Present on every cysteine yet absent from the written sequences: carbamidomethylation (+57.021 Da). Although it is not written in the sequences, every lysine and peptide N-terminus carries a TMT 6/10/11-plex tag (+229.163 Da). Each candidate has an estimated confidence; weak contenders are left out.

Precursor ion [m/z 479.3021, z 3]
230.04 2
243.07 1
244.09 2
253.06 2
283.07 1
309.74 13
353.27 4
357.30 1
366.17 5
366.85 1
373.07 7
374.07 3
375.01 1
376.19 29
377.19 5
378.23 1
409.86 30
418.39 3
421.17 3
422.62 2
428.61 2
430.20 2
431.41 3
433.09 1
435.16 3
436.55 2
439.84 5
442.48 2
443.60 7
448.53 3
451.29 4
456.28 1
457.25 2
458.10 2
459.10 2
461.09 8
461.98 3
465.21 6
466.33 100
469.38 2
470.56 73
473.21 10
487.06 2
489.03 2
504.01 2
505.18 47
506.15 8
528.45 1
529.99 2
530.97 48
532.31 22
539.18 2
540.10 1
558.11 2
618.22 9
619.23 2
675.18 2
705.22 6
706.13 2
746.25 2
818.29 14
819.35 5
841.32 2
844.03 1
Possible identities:
- FLESLLQK [likely]
Observed mass: 1434.884 Da
Assigned peaks: 376.19 = y(1), 466.33 = b(6) 2+, 530.97 = b(7) 2+

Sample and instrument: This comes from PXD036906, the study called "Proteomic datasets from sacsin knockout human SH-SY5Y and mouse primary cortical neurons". organism=Mus musculus. Digestion: trypsin. MS/MS fragmentation: CID. Fragment m/z values are accurate only to about 0.5.